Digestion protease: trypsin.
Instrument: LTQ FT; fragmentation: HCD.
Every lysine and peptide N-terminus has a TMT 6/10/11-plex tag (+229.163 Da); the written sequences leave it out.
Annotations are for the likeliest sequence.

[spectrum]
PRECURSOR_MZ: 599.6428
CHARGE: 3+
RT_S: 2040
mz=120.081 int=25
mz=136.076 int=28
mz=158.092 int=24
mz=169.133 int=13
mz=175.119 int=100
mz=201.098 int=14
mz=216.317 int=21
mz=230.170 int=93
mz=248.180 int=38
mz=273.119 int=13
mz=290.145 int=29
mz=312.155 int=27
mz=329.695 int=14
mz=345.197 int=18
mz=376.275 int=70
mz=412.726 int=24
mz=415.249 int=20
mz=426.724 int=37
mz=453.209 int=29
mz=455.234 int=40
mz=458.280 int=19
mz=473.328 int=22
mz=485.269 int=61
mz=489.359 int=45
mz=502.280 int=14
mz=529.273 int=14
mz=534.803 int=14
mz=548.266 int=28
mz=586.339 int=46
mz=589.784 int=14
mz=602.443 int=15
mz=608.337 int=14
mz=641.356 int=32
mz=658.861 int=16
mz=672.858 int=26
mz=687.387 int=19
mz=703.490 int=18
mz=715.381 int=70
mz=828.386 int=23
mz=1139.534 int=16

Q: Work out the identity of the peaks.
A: y1 = 175.119, y2 = 290.145, y3 = 453.209, y6 = 828.386, y9 = 1139.534, b2 = 415.249, b3 = 502.280, b4^2+ = 329.695, b7^2+ = 485.269, b8^2+ = 534.803, b9^2+ = 608.337, b10^2+ = 672.858, y1-NH3 = 158.092, y2-NH3 = 273.119, b4-NH3 = 641.356, int. PVD = 312.155, int. NSRP = 455.234, imm. F = 120.081, imm. Y = 136.076, tag ion = 230.170

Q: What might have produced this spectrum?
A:
#1 ANSRPVDVFEYN(deam)R - 0.99

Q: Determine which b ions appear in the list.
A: b2, b3, b4, b7, b8, b9 and b10.

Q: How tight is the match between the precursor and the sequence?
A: Calculated m/z: 599.6425; error: +0.5 ppm.